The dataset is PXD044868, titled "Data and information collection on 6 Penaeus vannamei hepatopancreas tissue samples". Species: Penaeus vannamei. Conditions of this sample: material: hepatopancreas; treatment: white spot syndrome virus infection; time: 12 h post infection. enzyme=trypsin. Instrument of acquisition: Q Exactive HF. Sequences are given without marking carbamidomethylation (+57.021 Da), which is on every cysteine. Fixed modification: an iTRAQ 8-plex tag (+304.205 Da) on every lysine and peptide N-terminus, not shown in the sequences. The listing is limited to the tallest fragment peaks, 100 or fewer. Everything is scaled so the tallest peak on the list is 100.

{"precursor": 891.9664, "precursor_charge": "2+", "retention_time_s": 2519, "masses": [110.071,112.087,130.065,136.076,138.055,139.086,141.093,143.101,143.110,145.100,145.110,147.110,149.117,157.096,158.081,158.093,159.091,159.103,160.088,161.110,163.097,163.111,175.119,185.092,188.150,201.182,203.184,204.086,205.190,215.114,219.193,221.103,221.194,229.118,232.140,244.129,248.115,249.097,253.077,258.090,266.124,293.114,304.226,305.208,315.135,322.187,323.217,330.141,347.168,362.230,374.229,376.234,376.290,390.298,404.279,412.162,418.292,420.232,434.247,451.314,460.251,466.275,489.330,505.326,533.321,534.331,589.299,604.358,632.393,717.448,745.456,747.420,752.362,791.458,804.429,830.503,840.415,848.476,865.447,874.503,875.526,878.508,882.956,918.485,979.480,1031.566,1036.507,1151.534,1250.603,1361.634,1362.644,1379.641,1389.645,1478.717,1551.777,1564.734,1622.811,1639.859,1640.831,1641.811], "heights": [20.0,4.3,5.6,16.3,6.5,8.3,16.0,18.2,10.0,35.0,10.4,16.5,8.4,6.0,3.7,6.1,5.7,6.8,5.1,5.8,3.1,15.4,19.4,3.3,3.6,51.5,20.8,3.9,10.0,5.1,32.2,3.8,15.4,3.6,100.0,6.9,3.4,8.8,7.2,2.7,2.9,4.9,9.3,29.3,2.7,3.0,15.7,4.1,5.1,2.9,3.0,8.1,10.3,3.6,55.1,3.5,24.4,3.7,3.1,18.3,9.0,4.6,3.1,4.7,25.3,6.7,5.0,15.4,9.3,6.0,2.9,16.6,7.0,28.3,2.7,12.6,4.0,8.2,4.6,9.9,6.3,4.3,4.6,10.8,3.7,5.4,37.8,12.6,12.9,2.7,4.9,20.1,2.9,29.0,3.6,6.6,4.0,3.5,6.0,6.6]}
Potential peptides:
1. VEVDGNLYELDGR | almost certain, 99%
Modifications: only the fixed ones | Elemental formula: C70[13C]7H123N20[15N]O27 | Explained intensity: 38% | Bonds covered: 12 of 12 | From protein: Ubiquitin carboxyl-terminal hydrolase (C7M84_021681, A0A3R7LP93) | Measured neutral mass: 1781.918 Da | Specificity: one end was not made by the enzyme | Order taken from the database: none
Interpreted peaks:
- 112.087: imm. R-NH3
- 136.076: imm. Y
- 158.093: y1-NH3+
- 175.119: y1+
- 215.114: y2-NH3+
- 232.140: y2+
- 330.141: y3-NH3+
- 347.168: y3+
- 376.290: a1+
- 404.279: b1+
- 460.251: y4+
- 505.326: a2+
- 533.321: b2+
- 589.299: y5+
- 632.393: b3+
- 747.420: b4+
- 752.362: y6+
- 865.447: y7+
- 882.956: p-H2O++
- 918.485: b6+
- 979.480: y8+
- 1031.566: b7+
- 1036.507: y9+
- 1151.534: y10+
- 1250.603: y11+
- 1361.634: y12-H2O+
- 1379.641: y12+
- 1551.777: b11+